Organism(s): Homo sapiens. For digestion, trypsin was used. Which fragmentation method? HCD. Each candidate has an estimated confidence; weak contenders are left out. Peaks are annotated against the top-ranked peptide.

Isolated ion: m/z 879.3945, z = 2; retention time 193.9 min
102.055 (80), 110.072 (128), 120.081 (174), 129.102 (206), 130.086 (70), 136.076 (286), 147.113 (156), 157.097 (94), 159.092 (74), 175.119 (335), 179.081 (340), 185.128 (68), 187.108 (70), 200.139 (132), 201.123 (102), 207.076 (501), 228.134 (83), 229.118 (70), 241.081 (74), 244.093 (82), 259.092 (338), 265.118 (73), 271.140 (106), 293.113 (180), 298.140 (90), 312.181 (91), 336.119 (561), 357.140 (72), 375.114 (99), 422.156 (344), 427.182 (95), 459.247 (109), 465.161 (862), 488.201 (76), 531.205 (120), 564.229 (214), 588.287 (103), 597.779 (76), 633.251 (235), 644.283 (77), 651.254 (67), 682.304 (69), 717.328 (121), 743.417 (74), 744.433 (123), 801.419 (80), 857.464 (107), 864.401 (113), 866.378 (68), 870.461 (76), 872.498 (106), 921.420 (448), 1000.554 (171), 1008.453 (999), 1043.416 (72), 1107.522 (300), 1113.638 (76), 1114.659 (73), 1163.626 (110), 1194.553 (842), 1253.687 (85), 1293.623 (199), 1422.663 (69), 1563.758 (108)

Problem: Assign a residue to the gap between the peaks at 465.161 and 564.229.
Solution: The gap equals 99.068 and corresponds to valine (V), which has a residue mass of 99.068.

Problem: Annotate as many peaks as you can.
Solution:
175.12,y1 +R
312.18,y2 +H
459.25,y3 +F
588.29,y4 +E
717.33,y5 +E
864.40,y6 +F
921.42,y7 +G
1008.45,y8 +S
1107.52,y9 +V
1194.55,y10 +S
597.78,y10 2+
1293.62,y11 +V
1422.66,y12 +E
207.08,b1 +[Carbamyl]-Y
336.12,b2 +E
465.16,b3 +E
564.23,b4 +V
633.25,b5-H2O
179.08,a1
187.11,internal-VS
201.12,internal-EV-CO
229.12,internal-EV
241.08,internal-EE-H2O
259.09,internal-EE
102.06,imm(E)
110.07,imm(H)
120.08,imm(F)
136.08,imm(Y)

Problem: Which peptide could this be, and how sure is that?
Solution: [Carbamyl]-YEEVSVSGFEEFHR [0.99]

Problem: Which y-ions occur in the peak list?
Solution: y1, y2, y3, y4, y5, y6, y7, y8, y9, y10, y11 and y12.

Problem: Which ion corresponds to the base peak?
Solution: m/z 1008.453: y8, the last 8 residues (SGFEEFHR), charge 1+.

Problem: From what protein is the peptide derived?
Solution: Thioredoxin domain-containing protein 17 (TXNDC17, Q9BRA2), residues 4 to 17.